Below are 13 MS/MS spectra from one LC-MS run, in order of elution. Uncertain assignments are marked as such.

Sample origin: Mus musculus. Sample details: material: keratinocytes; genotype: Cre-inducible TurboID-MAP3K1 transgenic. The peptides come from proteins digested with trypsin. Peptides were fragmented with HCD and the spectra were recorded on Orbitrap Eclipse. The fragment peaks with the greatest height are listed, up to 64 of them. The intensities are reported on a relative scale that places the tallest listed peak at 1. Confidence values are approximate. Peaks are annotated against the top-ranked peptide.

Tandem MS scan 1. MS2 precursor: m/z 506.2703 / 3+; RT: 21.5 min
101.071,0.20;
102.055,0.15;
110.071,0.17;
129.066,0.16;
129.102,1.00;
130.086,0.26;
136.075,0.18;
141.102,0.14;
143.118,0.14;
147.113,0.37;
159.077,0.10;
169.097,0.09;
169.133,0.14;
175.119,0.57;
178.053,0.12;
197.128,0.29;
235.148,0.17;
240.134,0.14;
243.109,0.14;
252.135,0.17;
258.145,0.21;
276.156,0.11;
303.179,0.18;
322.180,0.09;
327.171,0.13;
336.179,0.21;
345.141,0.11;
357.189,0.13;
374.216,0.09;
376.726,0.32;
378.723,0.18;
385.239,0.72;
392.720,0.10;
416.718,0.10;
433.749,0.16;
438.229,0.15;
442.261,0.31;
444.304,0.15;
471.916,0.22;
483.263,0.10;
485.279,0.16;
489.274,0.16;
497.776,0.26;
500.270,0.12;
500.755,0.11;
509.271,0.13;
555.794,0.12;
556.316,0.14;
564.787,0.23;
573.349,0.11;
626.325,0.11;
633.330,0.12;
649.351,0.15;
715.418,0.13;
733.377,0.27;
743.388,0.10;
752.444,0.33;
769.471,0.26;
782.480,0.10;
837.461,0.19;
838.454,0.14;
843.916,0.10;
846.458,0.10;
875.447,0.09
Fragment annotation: 147.113 -> y1, 276.156 -> y2, 733.377 -> y6, 846.458 -> y7, 357.189 -> b3, 485.279 -> b4, 336.179 -> b5(2+), 392.720 -> b6(2+), 500.755 -> b8(2+), 564.787 -> b9(2+), 129.102 -> y1-18, 130.086 -> y1-17, 258.145 -> y2-18, 327.171 -> b5-18(2+), 500.270 -> precursor-18(3+), 345.141 -> int SEQ, 101.071 -> imm(Q), 102.055 -> imm(E)
Sequence: RAEKE(+57.02)LSEQIEK
Confidence in the match: 0.65
Could also be: RAEK(+57.02)ELSEQIEK 0.05; something else 0.30
The peaks do not settle the modification site.

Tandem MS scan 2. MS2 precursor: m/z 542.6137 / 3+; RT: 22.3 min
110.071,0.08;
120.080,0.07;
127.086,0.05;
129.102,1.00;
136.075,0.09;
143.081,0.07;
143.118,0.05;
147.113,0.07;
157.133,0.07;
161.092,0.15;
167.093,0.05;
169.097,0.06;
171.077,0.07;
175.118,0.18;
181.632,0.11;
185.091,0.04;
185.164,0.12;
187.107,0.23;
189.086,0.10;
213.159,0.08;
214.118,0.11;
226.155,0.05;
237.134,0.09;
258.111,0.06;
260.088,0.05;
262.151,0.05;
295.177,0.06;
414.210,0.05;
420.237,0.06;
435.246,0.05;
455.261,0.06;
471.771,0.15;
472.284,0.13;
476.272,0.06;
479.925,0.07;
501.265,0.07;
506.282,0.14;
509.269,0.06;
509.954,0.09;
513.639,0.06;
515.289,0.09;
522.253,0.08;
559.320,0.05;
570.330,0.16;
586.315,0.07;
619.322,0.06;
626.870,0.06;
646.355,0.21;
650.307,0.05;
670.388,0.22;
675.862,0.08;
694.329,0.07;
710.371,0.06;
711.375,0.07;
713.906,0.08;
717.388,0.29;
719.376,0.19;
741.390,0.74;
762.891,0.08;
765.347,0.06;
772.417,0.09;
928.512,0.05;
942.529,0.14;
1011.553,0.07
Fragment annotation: 175.118 -> y1, 472.284 -> y4, 559.320 -> y5, 646.355 -> y6, 717.388 -> y7, 942.529 -> y9, 471.771 -> y9(2+), 619.322 -> y11(2+), 675.862 -> y12(2+), 719.376 -> y13(2+), 762.891 -> y14(2+), 189.086 -> b2, 455.261 -> y4-17, 1011.553 -> y10-98, 506.282 -> y10-98(2+), 570.330 -> y11-98(2+), 626.870 -> y12-98(2+), 670.388 -> y13-98(2+), 710.371 -> y13-18(2+), 713.906 -> y14-98(2+), 171.077 -> b2-18, 258.111 -> b3-18, 586.315 -> b6-98, 161.092 -> a2, 509.954 -> precursor-98(3+)
Sequence: TSSIKS(+79.97)PKASSPSLR
Confidence in the match: 0.99
Precursor mass error: +0.4 ppm
Matched intensity: 40%
Backbone bonds with an ion: 10 of 14
Species: Mus musculus

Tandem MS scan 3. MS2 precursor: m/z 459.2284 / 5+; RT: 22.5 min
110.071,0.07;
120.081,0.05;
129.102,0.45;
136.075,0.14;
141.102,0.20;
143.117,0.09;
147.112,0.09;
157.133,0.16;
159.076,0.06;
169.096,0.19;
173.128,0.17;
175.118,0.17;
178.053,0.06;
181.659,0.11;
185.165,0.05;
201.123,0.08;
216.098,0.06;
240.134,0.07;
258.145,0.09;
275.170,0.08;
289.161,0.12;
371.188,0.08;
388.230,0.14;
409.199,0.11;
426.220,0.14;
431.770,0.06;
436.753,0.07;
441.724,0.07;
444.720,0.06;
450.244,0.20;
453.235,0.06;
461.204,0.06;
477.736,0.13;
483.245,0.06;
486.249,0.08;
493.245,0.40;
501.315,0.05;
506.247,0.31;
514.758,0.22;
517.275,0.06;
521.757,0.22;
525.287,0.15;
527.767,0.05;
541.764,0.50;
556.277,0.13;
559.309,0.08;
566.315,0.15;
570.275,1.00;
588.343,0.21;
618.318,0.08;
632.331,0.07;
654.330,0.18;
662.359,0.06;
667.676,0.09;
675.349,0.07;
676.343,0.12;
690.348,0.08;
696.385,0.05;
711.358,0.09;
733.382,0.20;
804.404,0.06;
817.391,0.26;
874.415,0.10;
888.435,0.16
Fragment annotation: 175.118 -> y1, 289.161 -> y2, 426.220 -> y3, 525.287 -> y4, 654.330 -> y5, 817.391 -> y6, 409.199 -> y6(2+), 888.435 -> y7, 444.720 -> y7(2+), 493.245 -> y8(2+), 159.076 -> b1, 441.724 -> b7(2+), 506.247 -> b8(2+), 570.275 -> b9(2+), 240.134 -> int APA, 461.204 -> int PAYE, 110.071 -> imm(H), 136.075 -> imm(Y)
Sequence: (+57.02)-TSTLRHEEQPAPAYEVHNR
Confidence in the match: 0.50
Could also be: TSTLRH(+57.02)EEQPAPAYEVHNR 0.10; TSTLRHE(+57.02)EQPAPAYEVHNR 0.10; something else 0.30
The peaks do not settle the modification site.

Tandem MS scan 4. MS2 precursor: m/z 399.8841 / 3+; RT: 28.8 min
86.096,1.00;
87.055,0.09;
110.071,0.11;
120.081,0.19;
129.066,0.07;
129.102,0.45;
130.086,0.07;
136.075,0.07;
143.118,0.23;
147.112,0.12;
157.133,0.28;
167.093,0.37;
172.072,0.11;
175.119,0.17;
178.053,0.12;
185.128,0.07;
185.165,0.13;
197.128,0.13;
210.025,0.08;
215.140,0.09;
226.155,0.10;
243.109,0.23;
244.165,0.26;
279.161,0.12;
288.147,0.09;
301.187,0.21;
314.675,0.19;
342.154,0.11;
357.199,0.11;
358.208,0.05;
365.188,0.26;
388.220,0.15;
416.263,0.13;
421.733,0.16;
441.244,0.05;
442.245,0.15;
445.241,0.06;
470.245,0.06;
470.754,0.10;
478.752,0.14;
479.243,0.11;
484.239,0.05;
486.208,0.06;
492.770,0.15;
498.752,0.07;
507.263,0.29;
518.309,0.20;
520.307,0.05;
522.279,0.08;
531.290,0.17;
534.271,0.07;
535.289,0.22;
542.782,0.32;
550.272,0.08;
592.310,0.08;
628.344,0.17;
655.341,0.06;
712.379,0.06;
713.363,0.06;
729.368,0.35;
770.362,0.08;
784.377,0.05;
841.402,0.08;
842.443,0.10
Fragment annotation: 147.112 -> y1, 244.165 -> y2, 301.187 -> y3, 388.220 -> y4, 535.289 -> y5, 729.368 -> y6, 365.188 -> y6(2+), 842.443 -> y7, 421.733 -> y7(2+), 478.752 -> y8(2+), 507.263 -> y9(2+), 542.782 -> y10(2+), 185.128 -> b2, 129.102 -> y1-18, 130.086 -> y1-17, 226.155 -> y2-18, 498.752 -> y9-17(2+), 534.271 -> y10-17(2+), 157.133 -> a2, 129.066 -> int AG, 172.072 -> int GN, 243.109 -> int AGN, 342.154 -> int H(+57.02)F, 486.208 -> int H(+57.02)FSG, 86.096 -> imm(L/I), 87.055 -> imm(N), 110.071 -> imm(H), 120.081 -> imm(F)
Sequence: LAGNLH(+57.02)FSGPK
Confidence in the match: 0.75
Could also be: something else 0.25

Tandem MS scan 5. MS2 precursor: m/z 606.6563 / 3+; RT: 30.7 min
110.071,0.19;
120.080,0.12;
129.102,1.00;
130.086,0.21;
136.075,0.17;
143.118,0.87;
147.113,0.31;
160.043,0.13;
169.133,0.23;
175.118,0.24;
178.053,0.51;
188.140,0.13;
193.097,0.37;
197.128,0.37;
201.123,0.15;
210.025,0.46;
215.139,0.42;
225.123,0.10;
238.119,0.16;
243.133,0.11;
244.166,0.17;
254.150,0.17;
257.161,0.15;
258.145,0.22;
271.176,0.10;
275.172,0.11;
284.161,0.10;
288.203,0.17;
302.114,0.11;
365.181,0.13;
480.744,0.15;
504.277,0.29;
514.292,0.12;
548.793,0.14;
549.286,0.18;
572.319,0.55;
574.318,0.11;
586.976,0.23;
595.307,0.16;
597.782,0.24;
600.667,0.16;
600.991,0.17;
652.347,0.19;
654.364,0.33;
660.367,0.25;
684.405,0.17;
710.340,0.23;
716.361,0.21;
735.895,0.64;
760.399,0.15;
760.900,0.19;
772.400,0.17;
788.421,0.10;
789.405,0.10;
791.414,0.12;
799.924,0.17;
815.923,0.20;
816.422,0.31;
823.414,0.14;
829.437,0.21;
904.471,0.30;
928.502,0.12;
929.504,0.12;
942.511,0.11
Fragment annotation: 147.113 -> y1, 275.172 -> y2, 684.405 -> y7, 760.399 -> y13(2+), 772.400 -> b13(2+), 129.102 -> y1-18, 130.086 -> y1-17, 257.161 -> y2-18, 258.145 -> y2-17, 815.923 -> y14-17(2+), 143.118 -> a1, 271.176 -> a2, 136.075 -> imm(Y), 760.900 -> y13(2+)+i, 816.422 -> y14-17(2+)+i
Sequence: (+57.02)-IQDWYDKKGPAAIQK
Confidence in the match: 0.25
Could also be: IQDWYD(+57.02)KKGPAAIQK 0.05; something else 0.70
The peaks do not settle the modification site.

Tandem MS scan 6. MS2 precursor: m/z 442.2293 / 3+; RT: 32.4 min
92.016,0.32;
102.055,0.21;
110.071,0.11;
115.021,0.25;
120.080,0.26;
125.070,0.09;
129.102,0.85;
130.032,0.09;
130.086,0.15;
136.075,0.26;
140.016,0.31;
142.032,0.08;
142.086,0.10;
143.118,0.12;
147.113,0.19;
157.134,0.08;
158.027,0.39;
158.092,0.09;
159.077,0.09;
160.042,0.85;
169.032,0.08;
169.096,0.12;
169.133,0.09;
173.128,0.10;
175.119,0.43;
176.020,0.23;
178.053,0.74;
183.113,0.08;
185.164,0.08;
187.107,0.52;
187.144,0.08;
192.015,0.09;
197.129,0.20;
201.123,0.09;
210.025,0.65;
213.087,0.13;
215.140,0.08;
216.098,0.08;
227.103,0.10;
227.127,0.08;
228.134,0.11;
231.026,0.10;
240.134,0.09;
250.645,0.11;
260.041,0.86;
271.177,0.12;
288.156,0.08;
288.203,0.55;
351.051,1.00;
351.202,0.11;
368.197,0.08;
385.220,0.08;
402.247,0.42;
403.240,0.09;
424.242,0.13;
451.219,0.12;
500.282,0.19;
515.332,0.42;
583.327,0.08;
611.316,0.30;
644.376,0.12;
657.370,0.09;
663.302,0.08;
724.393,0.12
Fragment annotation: 175.119 -> y1, 288.203 -> y2, 402.247 -> y3, 515.332 -> y4, 644.376 -> y5, 288.156 -> b2, 451.219 -> b3, 158.092 -> y1-17, 271.177 -> y2-17, 385.220 -> y3-17, 663.302 -> b5-18, 102.055 -> imm(E), 136.075 -> imm(Y)
Sequence: TK(+58.01)YETELNLR
Confidence in the match: 0.75
Could also be: something else 0.25

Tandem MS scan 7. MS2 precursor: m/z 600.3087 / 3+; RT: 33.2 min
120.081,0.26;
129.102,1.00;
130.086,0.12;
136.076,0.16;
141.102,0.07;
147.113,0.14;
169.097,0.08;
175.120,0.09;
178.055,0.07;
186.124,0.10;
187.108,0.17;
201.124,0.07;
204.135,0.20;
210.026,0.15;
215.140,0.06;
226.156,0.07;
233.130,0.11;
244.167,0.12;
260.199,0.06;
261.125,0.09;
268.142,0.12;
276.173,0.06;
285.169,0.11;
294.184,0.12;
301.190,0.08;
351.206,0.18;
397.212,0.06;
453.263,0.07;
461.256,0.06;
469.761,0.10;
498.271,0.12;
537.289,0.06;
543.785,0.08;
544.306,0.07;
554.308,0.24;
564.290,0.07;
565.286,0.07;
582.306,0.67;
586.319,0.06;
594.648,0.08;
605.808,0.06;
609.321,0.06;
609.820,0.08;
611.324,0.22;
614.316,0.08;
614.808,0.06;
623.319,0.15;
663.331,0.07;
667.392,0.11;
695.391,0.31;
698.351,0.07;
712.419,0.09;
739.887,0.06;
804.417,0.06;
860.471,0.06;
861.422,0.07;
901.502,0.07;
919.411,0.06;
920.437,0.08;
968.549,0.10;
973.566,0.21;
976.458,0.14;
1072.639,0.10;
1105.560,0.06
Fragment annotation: none made
Sequence: no confident match

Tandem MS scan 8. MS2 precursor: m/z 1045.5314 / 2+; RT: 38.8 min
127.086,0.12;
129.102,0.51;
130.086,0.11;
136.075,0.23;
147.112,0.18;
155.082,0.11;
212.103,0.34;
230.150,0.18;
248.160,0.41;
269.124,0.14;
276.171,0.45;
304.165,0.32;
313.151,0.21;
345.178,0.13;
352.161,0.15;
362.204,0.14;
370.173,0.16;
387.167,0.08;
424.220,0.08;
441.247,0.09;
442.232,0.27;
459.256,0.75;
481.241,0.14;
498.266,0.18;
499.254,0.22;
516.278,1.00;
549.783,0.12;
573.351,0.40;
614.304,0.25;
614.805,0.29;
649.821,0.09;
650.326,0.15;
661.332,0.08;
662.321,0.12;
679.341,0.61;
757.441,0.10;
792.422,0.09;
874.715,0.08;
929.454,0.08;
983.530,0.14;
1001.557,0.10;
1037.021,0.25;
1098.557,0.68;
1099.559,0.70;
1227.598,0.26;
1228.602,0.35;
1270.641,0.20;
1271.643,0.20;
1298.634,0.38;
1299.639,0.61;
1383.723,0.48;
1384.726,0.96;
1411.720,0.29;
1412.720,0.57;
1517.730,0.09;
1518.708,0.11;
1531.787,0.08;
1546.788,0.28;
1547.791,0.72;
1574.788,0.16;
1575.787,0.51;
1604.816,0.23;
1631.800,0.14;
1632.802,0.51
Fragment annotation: 147.112 -> y1, 248.160 -> y2, 362.204 -> y3, 459.256 -> y4, 516.278 -> y5, 679.341 -> y6, 792.422 -> y7, 304.165 -> b2, 573.351 -> b4, 757.441 -> b6, 983.530 -> b8, 1098.557 -> b9, 549.783 -> b9(2+), 1227.598 -> b10, 614.304 -> b10(2+), 1298.634 -> b11, 649.821 -> b11(2+), 1411.720 -> b12, 1574.788 -> b13, 1631.800 -> b14, 130.086 -> y1-17, 230.150 -> y2-18, 345.178 -> y3-17, 441.247 -> y4-18, 442.232 -> y4-17, 498.266 -> y5-18, 499.254 -> y5-17, 661.332 -> y6-18, 129.102 -> a1, 276.171 -> a2, 1270.641 -> a11, 1383.723 -> a12, 1546.788 -> a13, 1037.021 -> precursor-17(2+), 127.086 -> int GP-28, 155.082 -> int GP, 212.103 -> int PN, 269.124 -> int GPN, 313.151 -> int PNT, 370.173 -> int GPNT, 136.075 -> imm(Y), 614.805 -> b10(2+)+i, 1099.559 -> b9+i, 1228.602 -> b10+i, 1271.643 -> a11+i
Sequence: (+57.02)-VFLRPSPEDEAIYGPNTK
Confidence in the match: 0.60
Could also be: something else 0.40

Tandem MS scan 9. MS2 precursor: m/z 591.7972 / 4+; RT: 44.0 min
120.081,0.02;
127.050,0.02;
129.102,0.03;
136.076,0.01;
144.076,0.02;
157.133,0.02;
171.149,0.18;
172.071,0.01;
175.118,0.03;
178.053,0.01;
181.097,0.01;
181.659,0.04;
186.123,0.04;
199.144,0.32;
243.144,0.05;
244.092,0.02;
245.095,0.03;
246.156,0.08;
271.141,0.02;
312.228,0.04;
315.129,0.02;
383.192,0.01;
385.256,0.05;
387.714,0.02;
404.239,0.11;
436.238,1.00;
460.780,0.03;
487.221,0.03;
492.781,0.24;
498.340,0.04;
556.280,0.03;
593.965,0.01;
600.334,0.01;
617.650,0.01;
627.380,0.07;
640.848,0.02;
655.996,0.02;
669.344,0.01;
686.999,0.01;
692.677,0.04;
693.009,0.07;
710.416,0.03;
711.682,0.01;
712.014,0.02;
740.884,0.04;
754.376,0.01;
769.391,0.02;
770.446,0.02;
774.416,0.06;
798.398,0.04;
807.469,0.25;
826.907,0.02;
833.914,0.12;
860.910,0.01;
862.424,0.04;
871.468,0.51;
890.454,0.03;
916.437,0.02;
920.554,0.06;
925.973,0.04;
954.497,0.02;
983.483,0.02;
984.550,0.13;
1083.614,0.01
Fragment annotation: 175.118 -> y1, 246.156 -> y2, 181.097 -> y3(2+), 640.848 -> y11(2+), 740.884 -> y13(2+), 798.398 -> y14(2+), 833.914 -> y15(2+), 556.280 -> y15(3+), 890.454 -> y16(2+), 593.965 -> y16(3+), 925.973 -> y17(2+), 617.650 -> y17(3+), 983.483 -> y18(2+), 655.996 -> y18(3+), 172.071 -> b1, 271.141 -> b2, 769.391 -> b7, 144.076 -> a1, 243.144 -> a2
Sequence: (+57.02)-NVQDAIADAEQRGEHALKDAR
Confidence in the match: 0.40
Could also be: something else 0.60

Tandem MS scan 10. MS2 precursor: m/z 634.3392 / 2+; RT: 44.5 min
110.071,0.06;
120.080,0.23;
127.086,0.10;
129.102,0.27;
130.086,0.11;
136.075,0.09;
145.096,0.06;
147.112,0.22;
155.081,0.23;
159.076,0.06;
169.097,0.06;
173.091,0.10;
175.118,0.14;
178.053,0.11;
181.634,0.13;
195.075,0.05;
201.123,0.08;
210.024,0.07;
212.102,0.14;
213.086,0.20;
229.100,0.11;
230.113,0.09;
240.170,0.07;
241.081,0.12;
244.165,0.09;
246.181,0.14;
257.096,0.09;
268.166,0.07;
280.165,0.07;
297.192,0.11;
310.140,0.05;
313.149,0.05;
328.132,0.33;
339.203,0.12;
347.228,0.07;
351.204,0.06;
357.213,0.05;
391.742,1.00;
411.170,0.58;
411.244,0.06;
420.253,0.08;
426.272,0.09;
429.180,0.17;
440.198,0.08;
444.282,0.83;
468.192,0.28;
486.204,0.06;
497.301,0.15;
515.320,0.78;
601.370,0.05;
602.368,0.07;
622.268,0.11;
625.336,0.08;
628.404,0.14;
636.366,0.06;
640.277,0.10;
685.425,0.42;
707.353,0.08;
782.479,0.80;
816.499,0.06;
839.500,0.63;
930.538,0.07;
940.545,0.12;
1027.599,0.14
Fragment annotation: 147.112 -> y1, 246.181 -> y2, 347.228 -> y3, 444.282 -> y4, 515.320 -> y5, 628.404 -> y6, 685.425 -> y7, 782.479 -> y8, 391.742 -> y8(2+), 839.500 -> y9, 420.253 -> y9(2+), 940.545 -> y10, 257.096 -> b2, 328.132 -> b3, 429.180 -> b4, 486.204 -> b5, 640.277 -> b7, 129.102 -> y1-18, 130.086 -> y1-17, 426.272 -> y4-18, 411.244 -> y9-18(2+), 411.170 -> b4-18, 468.192 -> b5-18, 622.268 -> b7-18, 229.100 -> a2, 625.336 -> precursor-18(2+), 127.086 -> int GP-28, 145.096 -> int AT-28, 155.081 -> int GP, 159.076 -> int TG, 169.097 -> int AP, 173.091 -> int AT, 201.123 -> int TV, 212.102 -> int GPG, 230.113 -> int ATG, 268.166 -> int PGI, 313.149 -> int TGPG, 339.203 -> int PGIA
Sequence: C(+39.99)LATGPGIAPTVK
Confidence in the match: 0.75
Could also be: something else 0.25

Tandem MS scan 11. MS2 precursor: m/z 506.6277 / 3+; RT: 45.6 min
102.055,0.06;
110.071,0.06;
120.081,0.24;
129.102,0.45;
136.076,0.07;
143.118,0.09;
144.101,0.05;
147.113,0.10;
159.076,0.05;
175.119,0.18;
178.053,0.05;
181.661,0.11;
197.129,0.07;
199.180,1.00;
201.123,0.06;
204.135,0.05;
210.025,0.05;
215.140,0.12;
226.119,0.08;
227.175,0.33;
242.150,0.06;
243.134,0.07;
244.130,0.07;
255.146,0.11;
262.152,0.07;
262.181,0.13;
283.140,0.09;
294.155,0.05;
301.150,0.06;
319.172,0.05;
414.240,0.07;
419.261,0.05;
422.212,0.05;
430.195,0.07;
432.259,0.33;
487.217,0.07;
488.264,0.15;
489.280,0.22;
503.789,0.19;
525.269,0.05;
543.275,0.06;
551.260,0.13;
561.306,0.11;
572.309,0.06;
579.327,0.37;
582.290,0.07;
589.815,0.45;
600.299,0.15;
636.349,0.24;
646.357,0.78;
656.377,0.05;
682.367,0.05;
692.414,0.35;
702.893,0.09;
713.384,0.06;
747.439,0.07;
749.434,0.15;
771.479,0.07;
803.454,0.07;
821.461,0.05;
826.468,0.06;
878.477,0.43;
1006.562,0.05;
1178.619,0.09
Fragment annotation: 175.119 -> y1, 262.152 -> y2, 432.259 -> y4, 579.327 -> y5, 692.414 -> y6, 878.477 -> y7, 1006.562 -> y8, 503.789 -> y8(2+), 561.306 -> y9(2+), 1178.619 -> y10, 589.815 -> y10(2+), 646.357 -> y11(2+), 702.893 -> y12(2+), 227.175 -> b2, 826.468 -> b7, 414.240 -> y4-18, 199.180 -> a2, 201.123 -> int IS, 244.130 -> int DK, 301.150 -> int GDK, 430.195 -> int DKE(+57.02), 487.217 -> int GDKE(+57.02), 543.275 -> int DKE(+57.02)I, 120.081 -> imm(F)
Sequence: LIIGDKE(+57.02)IFGISR
Confidence in the match: 0.65
Could also be: LIIGDK(+57.02)EIFGISR 0.10; something else 0.25
The peaks do not settle the modification site.

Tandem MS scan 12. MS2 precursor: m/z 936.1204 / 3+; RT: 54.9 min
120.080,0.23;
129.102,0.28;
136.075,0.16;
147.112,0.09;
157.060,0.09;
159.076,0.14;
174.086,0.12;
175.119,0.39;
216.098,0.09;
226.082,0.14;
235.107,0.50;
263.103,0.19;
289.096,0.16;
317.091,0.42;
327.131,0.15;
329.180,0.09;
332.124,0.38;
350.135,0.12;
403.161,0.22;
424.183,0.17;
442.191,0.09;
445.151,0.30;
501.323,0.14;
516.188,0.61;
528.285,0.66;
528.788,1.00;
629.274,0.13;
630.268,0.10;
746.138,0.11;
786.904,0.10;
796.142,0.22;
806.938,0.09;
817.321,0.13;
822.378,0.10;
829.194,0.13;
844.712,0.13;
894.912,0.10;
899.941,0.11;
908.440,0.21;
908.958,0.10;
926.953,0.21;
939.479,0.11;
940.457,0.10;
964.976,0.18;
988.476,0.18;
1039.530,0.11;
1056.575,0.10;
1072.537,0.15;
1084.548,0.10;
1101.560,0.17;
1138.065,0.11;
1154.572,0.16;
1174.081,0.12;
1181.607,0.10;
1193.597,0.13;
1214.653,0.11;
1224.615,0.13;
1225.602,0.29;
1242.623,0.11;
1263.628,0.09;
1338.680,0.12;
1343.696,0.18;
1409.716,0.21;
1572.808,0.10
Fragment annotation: 147.112 -> y1, 988.476 -> y7, 1101.560 -> y8, 1214.653 -> y9, 1343.696 -> y10, 1572.808 -> y12, 786.904 -> y12(2+), 908.440 -> y14(2+), 964.976 -> y15(2+), 1072.537 -> y17(2+), 1193.597 -> y19(2+), 263.103 -> b2, 350.135 -> b3, 129.102 -> y1-18, 528.285 -> y4-17, 1084.548 -> y8-17, 899.941 -> y14-17(2+), 1263.628 -> y21-18(2+), 332.124 -> b3-18, 403.161 -> b4-18, 235.107 -> a2, 329.180 -> int SQL, 120.080 -> imm(F)
Sequence: DFSALESQLQDTQELLQEE(+57.02)NRQK
Confidence in the match: 0.35
Could also be: DFSALESQLQDTQELLQE(+57.02)ENRQK 0.35; something else 0.30
The peaks do not settle the modification site.

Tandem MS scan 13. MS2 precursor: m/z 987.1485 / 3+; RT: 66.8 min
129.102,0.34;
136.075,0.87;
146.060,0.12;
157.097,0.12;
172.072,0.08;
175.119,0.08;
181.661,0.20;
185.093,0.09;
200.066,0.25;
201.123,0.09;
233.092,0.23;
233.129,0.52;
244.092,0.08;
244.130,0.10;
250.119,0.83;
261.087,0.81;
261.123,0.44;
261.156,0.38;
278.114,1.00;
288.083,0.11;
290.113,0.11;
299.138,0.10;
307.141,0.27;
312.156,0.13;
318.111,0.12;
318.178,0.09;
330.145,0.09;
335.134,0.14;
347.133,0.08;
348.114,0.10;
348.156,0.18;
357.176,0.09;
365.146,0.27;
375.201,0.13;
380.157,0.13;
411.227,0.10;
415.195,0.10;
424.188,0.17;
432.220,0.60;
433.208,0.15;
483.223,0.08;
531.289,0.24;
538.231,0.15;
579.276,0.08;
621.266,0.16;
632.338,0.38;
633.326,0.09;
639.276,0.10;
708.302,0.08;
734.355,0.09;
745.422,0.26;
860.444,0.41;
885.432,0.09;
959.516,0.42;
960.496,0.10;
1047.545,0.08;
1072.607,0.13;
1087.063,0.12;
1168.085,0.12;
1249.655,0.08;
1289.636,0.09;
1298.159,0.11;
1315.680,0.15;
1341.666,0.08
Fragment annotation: 261.156 -> y2, 375.201 -> y3, 432.220 -> y4, 531.289 -> y5, 632.338 -> y6, 745.422 -> y7, 860.444 -> y8, 959.516 -> y9, 1072.607 -> y10, 1315.680 -> y12, 1168.085 -> y20(2+), 1298.159 -> y22(2+), 1341.666 -> y23(2+), 278.114 -> b2, 365.146 -> b3, 129.102 -> y1-18, 244.130 -> y2-17, 415.195 -> y4-17, 1289.636 -> y22-17(2+), 261.087 -> b2-17, 347.133 -> b3-18, 348.114 -> b3-17, 250.119 -> a2, 157.097 -> int VG, 172.072 -> int GN, 185.093 -> int SP, 201.123 -> int TV, 233.129 -> int PY-28, 244.092 -> int DQ, 261.123 -> int PY, 288.083 -> int DD(+57.02), 330.145 -> int YSP-18, 348.156 -> int YSP, 357.176 -> int DQI, 424.188 -> int PYY, 538.231 -> int PYYN, 639.276 -> int PYYNT, 136.075 -> imm(Y)
Sequence: NYSPYYNTIDD(+57.02)LKDQIVDLTVGNNK
Confidence in the match: 0.30
Could also be: NYSPYYNTID(+57.02)DLKDQIVDLTVGNNK 0.30; NYSPYYNTIDDLK(+57.02)DQIVDLTVGNNK 0.15; something else 0.25
The peaks do not settle the modification site.